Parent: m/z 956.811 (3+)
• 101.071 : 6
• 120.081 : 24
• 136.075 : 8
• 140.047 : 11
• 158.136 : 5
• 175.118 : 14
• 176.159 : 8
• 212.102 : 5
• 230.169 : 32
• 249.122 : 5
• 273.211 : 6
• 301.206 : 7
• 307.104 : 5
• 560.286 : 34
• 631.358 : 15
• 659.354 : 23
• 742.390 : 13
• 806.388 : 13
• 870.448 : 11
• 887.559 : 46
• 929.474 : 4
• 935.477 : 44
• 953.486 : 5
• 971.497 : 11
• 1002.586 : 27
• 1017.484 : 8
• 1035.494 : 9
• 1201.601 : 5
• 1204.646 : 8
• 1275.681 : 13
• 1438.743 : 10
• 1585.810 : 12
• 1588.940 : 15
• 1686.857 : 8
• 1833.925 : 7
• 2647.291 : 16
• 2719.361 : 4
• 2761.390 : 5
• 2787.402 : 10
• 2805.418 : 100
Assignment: [TMT6plex]-AGSDVM[Oxidation]QTFTFYASDDK[TMT6plex]LQNR
How sure: firm, 99%
Calculated monoisotopic mass: 2867.4166 Da
Matched intensity: 68%
Backbone bonds with an ion: 13 of 20
Observed mass: 2867.411 Da
Identified fragments:
mz,ion
101.07,Q immonium
120.08,F immonium
136.08,Y immonium
175.12,y1
230.17,cleaved tag
249.12,int TF
273.21,a1
301.21,b1
560.29,b4
631.36,a5
659.35,b5
742.39,b6-CH4SO
806.39,b6
870.45,b7-CH4SO
887.56,y5
935.48,p-CH4SO 3+
971.50,b8-CH4SO
1002.59,y6
1017.48,b8-H2O
1035.49,b8
1204.65,y8
1275.68,y9
1438.74,y10
1585.81,y11
1686.86,y12
1833.93,y13

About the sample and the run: Organism of origin: Nematostella vectensis. Recorded for this sample: material: decellularized mesoglea (extracellular matrix). Protease used: trypsin. What were the spectra measured on? Q Exactive.